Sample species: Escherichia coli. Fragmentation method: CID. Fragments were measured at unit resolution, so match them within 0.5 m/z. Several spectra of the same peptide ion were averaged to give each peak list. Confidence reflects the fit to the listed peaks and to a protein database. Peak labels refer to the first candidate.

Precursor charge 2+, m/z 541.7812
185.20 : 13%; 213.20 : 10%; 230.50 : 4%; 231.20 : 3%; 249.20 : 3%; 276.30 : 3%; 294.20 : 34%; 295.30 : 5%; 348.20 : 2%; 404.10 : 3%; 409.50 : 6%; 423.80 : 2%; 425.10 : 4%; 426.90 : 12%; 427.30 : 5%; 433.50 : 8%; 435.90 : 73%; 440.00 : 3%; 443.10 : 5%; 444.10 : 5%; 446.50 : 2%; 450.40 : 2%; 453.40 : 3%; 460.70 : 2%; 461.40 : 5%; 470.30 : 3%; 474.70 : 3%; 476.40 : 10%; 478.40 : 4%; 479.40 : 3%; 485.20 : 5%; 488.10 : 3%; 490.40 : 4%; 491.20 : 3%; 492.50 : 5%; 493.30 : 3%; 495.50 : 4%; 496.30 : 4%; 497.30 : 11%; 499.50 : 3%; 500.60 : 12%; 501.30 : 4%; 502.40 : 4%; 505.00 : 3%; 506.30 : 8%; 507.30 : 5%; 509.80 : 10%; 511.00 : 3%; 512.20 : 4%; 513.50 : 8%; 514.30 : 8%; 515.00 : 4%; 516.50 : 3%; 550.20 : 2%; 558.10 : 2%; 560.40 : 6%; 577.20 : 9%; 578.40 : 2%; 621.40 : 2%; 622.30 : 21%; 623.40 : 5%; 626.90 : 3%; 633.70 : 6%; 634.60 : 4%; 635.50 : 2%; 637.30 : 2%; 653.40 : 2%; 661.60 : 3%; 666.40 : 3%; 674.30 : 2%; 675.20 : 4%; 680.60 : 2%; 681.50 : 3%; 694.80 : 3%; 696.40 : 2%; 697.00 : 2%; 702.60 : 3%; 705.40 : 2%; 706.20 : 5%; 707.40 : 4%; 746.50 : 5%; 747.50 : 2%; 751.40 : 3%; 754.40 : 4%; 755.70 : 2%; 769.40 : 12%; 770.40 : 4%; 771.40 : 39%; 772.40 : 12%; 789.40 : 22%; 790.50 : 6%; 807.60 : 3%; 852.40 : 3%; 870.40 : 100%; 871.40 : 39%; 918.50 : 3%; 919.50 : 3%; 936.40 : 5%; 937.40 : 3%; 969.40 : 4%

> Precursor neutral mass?
By the relation M = (m/z − 1.00728) × 2, M is 1081.548 Da.

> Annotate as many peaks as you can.
* 870.40 = y(7)
* 435.90 = y(7)^2+
* 771.40 = b(7)-H2O
* 871.40 = y(7) iso1
* 294.20 = y(2)
* 789.40 = b(7)
* 622.30 = y(5)
* 185.20 = a(2)
* 769.40 = y(6)
* 426.90 = y(7)-H2O^2+
* 213.20 = b(2)
* 476.40 = y(8)-H2O^2+
* 506.30 = y(4)-NH3
* 790.50 = b(7) iso1
* 560.40 = b(5)
* 936.40 = b(8)
* 623.40 = y(5) iso1
* 969.40 = y(8)
* 770.40 = y(6) iso1
* 918.50 = b(8)-H2O
* 751.40 = y(6)-H2O
* 937.40 = b(8) iso1
* 852.40 = y(7)-H2O
* 674.30 = b(6)

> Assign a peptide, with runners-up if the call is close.
LVTM[Oxidation]VNDFK
How sure: very high
Other contenders: none found

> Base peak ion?
That's y(7) at m/z 870.40, in other words the last 7 residues (TMVNDFK), charge 1+.

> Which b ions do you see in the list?
b2, b5, b6, b7 and b8.

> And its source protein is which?
Altronate dehydratase (uxaA, P42604), residues 321 to 329.

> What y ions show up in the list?
y2, y5, y6, y7 and y8.